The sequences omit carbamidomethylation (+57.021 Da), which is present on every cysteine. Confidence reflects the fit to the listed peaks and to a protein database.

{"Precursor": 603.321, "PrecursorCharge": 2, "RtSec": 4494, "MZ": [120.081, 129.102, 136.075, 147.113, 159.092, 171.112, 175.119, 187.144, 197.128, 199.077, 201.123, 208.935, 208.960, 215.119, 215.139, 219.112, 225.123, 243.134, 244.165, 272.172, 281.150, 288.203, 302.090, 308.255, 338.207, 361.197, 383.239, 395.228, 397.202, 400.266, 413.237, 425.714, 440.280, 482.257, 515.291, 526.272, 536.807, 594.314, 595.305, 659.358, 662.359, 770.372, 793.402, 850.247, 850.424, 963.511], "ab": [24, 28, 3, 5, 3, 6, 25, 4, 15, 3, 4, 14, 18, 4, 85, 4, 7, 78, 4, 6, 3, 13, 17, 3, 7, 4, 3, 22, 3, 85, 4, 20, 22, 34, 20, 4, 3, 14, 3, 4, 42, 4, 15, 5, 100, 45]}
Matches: {"ELIGMFDPKR": "99%"}
PTMs: none; Calculated monoisotopic mass: 1204.6274 Da; Intensity explained: 77%; Protein match: Glutamate--tRNA ligase (gltX, A0A3S6QSF0); Taxon: Liquorilactobacillus hordei; Order taken from the database: E1-L2, P8-K9
Peak labels: imm F 120.081 | IG internal 171.112 | y1 175.119 | a2 215.139 | b2-H2O 225.123 | b2 243.134 | b3-H2O 338.207 | y3-NH3 383.239 | b4-H2O 395.228 | y6 2+ 397.202 | y3 400.266 | b4 413.237 | y7 2+ 425.714 | y8 2+ 482.257 | y4 515.291 | b5-H2O 526.272 | prec-H2O 2+ 594.314 | y5 662.359 | y6 793.402 | y7 850.424 | y8 963.511

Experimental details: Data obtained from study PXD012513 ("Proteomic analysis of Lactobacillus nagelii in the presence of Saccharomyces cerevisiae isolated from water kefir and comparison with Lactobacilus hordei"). Experimental condition: organism: Liquorilactobacillus hordei; strain: TMW 1.1822; material: whole culture cells; treatment: none (single culture); time: 10 hour; medium: water kefir medium. Cleaved with trypsin. Mass spectrometer: Q Exactive HF. Fragmentation method: HCD.